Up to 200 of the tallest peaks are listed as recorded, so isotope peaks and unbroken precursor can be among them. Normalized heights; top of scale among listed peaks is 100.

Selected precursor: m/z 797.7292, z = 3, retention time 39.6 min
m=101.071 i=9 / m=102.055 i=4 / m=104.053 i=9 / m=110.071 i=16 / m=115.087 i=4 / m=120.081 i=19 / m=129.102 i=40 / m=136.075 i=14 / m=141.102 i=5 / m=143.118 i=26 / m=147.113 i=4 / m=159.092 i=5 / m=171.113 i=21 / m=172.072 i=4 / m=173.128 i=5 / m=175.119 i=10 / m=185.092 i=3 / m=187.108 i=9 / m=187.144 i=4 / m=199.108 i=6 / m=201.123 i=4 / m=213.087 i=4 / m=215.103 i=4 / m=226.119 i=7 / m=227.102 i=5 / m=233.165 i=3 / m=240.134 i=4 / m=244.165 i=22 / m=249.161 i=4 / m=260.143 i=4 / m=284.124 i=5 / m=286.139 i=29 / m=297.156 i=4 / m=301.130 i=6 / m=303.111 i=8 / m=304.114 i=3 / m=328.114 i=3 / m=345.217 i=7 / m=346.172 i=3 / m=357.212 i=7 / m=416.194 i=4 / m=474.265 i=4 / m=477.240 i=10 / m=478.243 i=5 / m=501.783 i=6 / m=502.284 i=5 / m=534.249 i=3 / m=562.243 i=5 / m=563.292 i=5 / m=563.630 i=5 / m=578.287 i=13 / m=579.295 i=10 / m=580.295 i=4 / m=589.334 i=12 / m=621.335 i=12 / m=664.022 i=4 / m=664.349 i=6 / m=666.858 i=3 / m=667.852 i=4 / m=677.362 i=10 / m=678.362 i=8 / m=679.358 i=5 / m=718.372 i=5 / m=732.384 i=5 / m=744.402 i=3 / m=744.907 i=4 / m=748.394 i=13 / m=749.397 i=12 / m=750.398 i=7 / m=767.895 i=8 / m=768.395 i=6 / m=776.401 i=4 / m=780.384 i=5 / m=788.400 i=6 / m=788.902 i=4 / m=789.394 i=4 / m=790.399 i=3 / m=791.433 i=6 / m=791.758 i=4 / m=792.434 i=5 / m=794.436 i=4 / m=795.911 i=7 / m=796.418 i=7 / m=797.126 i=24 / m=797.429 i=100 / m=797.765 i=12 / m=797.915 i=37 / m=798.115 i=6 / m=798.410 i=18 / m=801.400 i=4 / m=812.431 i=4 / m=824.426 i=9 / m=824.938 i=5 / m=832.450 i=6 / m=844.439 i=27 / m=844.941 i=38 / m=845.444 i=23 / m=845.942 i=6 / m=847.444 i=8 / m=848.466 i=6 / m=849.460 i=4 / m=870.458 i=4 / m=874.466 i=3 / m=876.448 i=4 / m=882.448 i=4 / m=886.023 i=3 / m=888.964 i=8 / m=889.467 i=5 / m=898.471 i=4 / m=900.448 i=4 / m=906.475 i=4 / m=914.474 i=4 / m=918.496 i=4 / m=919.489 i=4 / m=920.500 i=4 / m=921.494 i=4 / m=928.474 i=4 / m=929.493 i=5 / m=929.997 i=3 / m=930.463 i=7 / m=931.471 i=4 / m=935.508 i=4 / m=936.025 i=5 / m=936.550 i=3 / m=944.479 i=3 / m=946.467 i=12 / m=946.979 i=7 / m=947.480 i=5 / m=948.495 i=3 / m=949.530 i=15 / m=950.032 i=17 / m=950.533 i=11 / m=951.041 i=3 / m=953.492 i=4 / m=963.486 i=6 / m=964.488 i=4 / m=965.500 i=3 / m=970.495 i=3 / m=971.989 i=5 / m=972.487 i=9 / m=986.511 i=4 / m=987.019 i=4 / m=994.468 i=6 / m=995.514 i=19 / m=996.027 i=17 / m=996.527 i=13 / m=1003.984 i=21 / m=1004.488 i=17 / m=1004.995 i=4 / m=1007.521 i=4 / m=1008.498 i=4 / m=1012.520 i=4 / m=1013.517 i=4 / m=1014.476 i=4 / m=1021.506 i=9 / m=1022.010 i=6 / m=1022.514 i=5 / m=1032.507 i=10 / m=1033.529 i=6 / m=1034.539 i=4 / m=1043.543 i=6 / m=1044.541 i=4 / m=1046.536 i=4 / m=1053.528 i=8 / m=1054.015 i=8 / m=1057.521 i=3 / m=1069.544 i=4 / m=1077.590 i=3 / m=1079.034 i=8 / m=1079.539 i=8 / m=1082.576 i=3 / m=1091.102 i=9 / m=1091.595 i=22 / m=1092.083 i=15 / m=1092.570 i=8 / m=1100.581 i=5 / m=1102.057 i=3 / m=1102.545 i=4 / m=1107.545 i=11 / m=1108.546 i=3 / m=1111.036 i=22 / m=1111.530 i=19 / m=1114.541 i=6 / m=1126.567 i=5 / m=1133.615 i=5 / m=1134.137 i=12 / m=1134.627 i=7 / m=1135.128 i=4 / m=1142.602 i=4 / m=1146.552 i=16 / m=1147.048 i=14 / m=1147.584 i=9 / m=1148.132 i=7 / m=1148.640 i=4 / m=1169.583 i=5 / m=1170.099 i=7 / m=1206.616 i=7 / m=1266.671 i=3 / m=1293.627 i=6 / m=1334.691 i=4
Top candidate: VADVDDELAEKVLM[Oxidation]EEPFTPK (99%)
Modified residues: oxidation on M14 | Monoisotopic mass: 2390.1563 Da | Mass error: +4.0 ppm | Explained intensity: 30% | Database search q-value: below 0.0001 | Residues whose order the peaks leave open: M14-E15, P17-F18
Fragment annotation: 147.113: y1 | 244.165: y2 | 345.217: y3 | 589.334: y5 | 718.372: y6 | 994.468: y8 | 1107.545: y9 | 1206.616: y10 | 1334.691: y11 | 667.852: y11^2+ | 732.384: y12^2+ | 767.895: y13^2+ | 824.426: y14^2+ | 888.964: y15^2+ | 946.467: y16^2+ | 1003.984: y17^2+ | 1053.528: y18^2+ | 1111.036: y19^2+ | 1146.552: y20^2+ | 171.113: b2 | 286.139: b3 | 129.102: y1-H2O | 474.265: y4-H2O | 930.463: y8-CH4SO | 1043.543: y9-CH4SO | 1142.602: y10-CH4SO | 792.434: y14-CH4SO^2+ | 914.474: y16-CH4SO^2+ | 971.989: y17-CH4SO^2+ | 1079.034: y19-CH4SO^2+ | 1114.541: b20-NH3^2+ | 143.118: a2 | 357.212: internal-EKV | 102.055: Imm-E | 104.053: Imm-M | 120.081: Imm-F | 768.395: y13^2+ iso1 | 889.467: y15^2+ iso1 | 931.471: y8-CH4SO iso1 | 972.487: y17-CH4SO^2+ iso1 | 1004.488: y17^2+ iso1 | 1004.995: y17^2+ iso2 | 1044.541: y9-CH4SO iso1 | 1079.539: y19-CH4SO^2+ iso1 | 1108.546: y9 iso1 | 1111.530: y19^2+ iso1 | 1147.048: y20^2+ iso1
Probably mixed in: NGMLVAQDFFRKNGLEFAPQAVAVTGTGSR (4+), giving 172.072: b2 | 175.119: y1 | 303.111: b3 | 416.194: b4 | 477.240: y5 | 578.287: y6 | 677.362: y7 | 748.394: y8 | 918.496: y10

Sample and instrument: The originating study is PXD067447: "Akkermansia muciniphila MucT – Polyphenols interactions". Taxonomy: Akkermansia muciniphila ATCC BAA-835. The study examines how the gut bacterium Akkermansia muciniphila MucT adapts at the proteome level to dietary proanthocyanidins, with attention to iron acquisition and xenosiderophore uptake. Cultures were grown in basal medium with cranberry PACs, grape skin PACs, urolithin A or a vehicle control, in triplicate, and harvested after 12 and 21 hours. The sample: strain: MucT (ATCC BAA-835); material: cells; medium: basal medium; treatment: vehicle control; time: 21 h. Digestion: trypsin. Fragmentation: HCD; instrument: Orbitrap Exploris 480.